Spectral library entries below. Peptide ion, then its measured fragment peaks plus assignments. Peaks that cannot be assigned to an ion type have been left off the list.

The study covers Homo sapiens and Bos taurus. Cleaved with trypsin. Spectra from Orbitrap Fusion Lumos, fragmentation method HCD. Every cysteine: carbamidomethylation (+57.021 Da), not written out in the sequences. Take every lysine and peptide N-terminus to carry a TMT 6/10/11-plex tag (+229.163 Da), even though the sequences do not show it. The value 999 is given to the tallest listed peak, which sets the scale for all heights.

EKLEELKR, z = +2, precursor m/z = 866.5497
175.119	231 y1
230.170	999 cleaved tag
331.217	119 a1
359.212	117 b1
500.303	369 y6-NH3++
628.433	136 y3-NH3
645.460	220 y3
687.445	146 y7++
688.473	114 a2
716.471	226 b2
757.479	98 y4-NH3
774.503	213 y4
829.557	120 b3
858.038	684 prec-NH3++
903.546	108 y5
958.599	193 b4
1016.628	102 y6
1087.641	283 b5
1200.723	114 b6
1373.886	129 y7
ID confidence: high

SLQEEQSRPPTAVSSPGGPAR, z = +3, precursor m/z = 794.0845
175.118	223 y1
230.170	850 cleaved tag
270.144	84 int(PTA)
289.207	119 a1
317.202	306 b1
326.182	223 y3-NH3
367.197	130 int(PPTA)
383.203	87 y4-NH3
430.285	225 b2
466.265	103 int(PPTAV)
530.349	93 a3
537.277	216 y6-NH3
554.304	174 y6
558.344	277 b3
594.314	152 b8++
597.316	138 y13++
659.392	103 a4
687.386	406 b4
728.367	145 y8
777.413	160 b12++
816.430	306 b5
827.438	168 y9
870.460	90 b14++
898.473	198 y10
913.977	86 b15++
916.490	82 a6
944.488	177 b6
967.479	91 y19-NH3++
999.521	103 y11
1019.521	81 b18++
1020.023	152 b18++ isotope
1096.572	248 y12
1097.575	250 y12 isotope
1170.594	96 b8-NH3
1176.602	107 y13-NH3
1193.625	999 y13
1419.729	78 y15-NH3
ID confidence: high

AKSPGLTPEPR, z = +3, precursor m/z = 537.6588
158.092	50 y1-NH3
175.119	248 y1
199.107	42 int(TP)
227.102	52 int(PE)
230.170	647 cleaved tag
255.145	258 y2-NH3
272.171	999 y2
273.212	55 a1
301.207	79 b1
329.736	55 b2++
373.252	125 b3++
450.289	309 b5++
498.267	84 y4
506.831	244 b6++
548.349	156 b7-H2O++
557.355	472 b7++
655.884	50 y10++
658.465	49 b2
670.402	224 b9++
745.497	61 b3
866.473	173 y8
899.568	75 b5
953.505	75 y9
984.660	73 a6
1012.652	51 b6
ID confidence: high